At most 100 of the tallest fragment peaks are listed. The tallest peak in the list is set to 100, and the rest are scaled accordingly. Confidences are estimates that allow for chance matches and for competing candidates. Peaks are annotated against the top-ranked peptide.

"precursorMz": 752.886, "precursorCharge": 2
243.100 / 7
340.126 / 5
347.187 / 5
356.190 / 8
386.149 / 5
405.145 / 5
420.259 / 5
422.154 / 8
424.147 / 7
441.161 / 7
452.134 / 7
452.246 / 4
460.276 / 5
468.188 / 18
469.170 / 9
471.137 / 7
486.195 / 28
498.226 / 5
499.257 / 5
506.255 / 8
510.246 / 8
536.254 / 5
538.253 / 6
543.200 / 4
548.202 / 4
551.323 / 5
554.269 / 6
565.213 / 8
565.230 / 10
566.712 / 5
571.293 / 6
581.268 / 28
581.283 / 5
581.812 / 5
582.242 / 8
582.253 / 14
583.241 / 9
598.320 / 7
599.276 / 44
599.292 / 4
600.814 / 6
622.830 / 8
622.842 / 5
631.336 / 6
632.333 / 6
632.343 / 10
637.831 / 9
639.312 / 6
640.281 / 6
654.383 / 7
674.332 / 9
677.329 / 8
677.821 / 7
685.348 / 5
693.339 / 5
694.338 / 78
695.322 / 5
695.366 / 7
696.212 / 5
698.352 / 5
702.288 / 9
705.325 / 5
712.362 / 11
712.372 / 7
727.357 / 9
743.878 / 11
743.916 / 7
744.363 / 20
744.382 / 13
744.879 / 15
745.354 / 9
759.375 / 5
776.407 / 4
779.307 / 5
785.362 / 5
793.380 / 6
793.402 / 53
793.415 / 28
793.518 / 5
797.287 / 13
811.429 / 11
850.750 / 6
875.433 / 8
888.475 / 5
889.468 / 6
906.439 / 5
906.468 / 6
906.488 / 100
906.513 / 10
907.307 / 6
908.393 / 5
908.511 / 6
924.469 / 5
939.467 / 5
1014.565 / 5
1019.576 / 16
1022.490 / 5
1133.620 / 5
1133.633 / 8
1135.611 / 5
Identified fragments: 506.255 = y6, 694.338 = y8, 793.402 = y9, 906.488 = y10, 1019.576 = y11, 1133.620 = y12, 631.336 = y13^2+, 486.195 = b4, 599.276 = b5, 712.362 = b6, 811.429 = b7, 888.475 = y10-18, 889.468 = y10-17, 622.830 = y13-17^2+, 468.188 = b4-18, 469.170 = b4-17, 581.268 = b5-18, 582.253 = b5-17, 793.415 = b7-18, 743.878 = prec-18^2+, 744.363 = prec-17^2+, 356.190 = int(QNI), 744.382 = prec-18^2+ iso1, 744.879 = prec-18^2+ iso2
Ranking: {"ENQNIIVSTGTGSGK": 0.99}
Chemical formula: C61H105N19O25 | Cleavages seen: 7 of 14 | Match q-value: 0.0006 | Observed mass: 1503.757 Da

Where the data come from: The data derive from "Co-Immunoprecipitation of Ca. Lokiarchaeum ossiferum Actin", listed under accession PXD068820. Sample: Candidatus Lokiarchaeum ossiferum. Sample details: material: formaldehyde-crosslinked cell lysate; treatment: anti-Lokiactin antibody pull-down; extract: immunoprecipitation, on-bead digest. Proteins were proteolysed with trypsin. Instrument = timsTOF HT.